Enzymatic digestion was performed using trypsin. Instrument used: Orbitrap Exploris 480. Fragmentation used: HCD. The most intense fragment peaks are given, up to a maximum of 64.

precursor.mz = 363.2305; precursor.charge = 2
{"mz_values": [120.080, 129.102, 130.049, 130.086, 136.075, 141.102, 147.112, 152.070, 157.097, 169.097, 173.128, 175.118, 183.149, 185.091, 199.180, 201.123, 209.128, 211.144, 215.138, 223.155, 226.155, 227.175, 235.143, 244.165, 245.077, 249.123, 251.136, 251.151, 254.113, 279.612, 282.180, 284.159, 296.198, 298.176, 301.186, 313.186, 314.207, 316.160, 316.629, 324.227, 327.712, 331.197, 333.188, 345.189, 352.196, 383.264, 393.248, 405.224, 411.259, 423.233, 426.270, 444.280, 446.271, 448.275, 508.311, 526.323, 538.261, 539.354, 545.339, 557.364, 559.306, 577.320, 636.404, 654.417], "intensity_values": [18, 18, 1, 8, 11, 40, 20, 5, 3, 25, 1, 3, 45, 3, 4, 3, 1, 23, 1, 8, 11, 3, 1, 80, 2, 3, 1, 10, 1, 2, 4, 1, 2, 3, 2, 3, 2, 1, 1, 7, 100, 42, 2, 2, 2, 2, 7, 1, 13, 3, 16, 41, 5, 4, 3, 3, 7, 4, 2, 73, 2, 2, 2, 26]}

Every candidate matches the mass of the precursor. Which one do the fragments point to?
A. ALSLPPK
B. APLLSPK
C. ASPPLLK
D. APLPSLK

B; APLLSPK. The counts of b and y ions that match are 4 for A, 9 for B, 3 for C and 7 for D.

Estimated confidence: 99%
Matched peaks: y1-H2O (129.10), y1-NH3 (130.09), a2 (141.10), y1 (147.11), int(SP-CO) (157.10), b2 (169.10), int(LS-CO) (173.13), int(PL-CO) (183.15), int(SP) (185.09), int(LL-CO) (199.18), int(LS) (201.12), int(PL) (211.14), y2-H2O (226.16), int(LL) (227.18), y2 (244.17), b3 (282.18), int(LLS-H2O) (296.20), int(LSP) (298.18), y3-H2O (313.19), int(LLS) (314.21), int(PLL) (324.23), y6 2+ (327.71), y3 (331.20), int(PLLS) (411.26), y4-H2O (426.27), y4 (444.28), int(PLLSP) (508.31), y5-H2O (539.35), y5 (557.36), y6-H2O (636.40), y6 (654.42)